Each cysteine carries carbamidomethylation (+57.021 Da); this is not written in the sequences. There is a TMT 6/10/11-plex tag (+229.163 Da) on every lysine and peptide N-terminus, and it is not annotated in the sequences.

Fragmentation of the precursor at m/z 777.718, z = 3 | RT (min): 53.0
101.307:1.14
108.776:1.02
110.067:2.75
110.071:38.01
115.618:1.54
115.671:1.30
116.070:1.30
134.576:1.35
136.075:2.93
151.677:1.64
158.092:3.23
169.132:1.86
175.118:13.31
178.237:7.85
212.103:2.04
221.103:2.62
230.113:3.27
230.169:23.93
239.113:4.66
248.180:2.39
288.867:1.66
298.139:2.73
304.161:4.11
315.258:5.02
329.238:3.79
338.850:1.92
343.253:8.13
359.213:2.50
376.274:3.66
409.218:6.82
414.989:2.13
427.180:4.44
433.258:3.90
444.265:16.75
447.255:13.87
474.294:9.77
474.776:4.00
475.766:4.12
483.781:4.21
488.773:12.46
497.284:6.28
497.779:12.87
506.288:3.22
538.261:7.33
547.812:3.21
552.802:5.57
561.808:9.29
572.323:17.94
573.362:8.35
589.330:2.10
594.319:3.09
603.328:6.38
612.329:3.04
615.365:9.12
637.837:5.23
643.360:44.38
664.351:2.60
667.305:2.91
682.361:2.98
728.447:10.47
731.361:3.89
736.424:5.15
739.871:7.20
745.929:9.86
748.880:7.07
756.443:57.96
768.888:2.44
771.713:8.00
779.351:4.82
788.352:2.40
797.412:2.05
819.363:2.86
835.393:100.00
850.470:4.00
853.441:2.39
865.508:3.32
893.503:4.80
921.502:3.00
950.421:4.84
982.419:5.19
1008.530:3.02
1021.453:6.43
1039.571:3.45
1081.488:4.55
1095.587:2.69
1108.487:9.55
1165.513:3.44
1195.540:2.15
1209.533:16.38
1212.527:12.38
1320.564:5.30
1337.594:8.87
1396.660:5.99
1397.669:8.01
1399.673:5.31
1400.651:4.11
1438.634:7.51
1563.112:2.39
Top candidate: VDQALHTQTSADPAEEYAR - confident
Formula: C96[13C]4H156N27[15N]O36
Intensity explained: 72%
Backbone bonds with an ion: 17 of 18
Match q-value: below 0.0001
Source protein: Thimet oligopeptidase (THOP1, A0ABI7YAK7)
Location: 559-577
Observed mass: 2330.132 Da
Residues the ladder does not order: Y17-A18
Fragment annotation: imm H (110.071); imm Y (136.075); y1-NH3 (158.092); y1 (175.118); internal TQ-H2O (212.103); internal HT-H2O (221.103); internal TQ (230.113); cleaved tag (230.169); internal HT (239.113); internal PAE (298.139); b1 (329.238); y3 (409.218); internal PAEE (427.180); b2 (444.265); b6^2+ (447.255); b7-H2O^2+ (488.773); b7^2+ (497.779); y4 (538.261); b8-H2O^2+ (552.802); b8^2+ (561.808); b3 (572.323); b9-H2O^2+ (603.328); b9^2+ (612.329); a4 (615.365); b4 (643.360); y5 (667.305); b11-H2O^2+ (682.361); a5 (728.447); b12-H2O^2+ (739.871); b12^2+ (748.880); b5 (756.443); p-H2O^3+ (771.713); y14-H2O^2+ (779.351); y14^2+ (788.352); b13^2+ (797.412); y7 (835.393); a6 (865.508); b6 (893.503); y8 (950.421); y9 (1021.453); y10 (1108.487); y11 (1209.533); y12-NH3 (1320.564); y12 (1337.594); y13 (1438.634)

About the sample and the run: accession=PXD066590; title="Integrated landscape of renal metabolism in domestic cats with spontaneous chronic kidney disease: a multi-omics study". Sample source (organism): Felis catus. Recorded for this sample: material: kidney cortex. The digest was prepared with trypsin. The mass spectrometer used for acquisition was Orbitrap Fusion Lumos.